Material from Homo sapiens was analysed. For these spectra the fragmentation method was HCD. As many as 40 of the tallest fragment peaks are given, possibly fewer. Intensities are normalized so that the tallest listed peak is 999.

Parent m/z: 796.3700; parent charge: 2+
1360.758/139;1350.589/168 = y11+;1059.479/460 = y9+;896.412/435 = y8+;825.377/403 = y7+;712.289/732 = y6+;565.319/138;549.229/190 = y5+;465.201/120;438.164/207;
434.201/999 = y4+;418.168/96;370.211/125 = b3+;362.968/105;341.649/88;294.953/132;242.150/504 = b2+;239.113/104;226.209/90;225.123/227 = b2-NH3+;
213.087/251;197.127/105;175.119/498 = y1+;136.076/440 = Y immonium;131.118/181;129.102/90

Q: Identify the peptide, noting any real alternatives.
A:
- LQQYYAIYDSGDR [almost certain]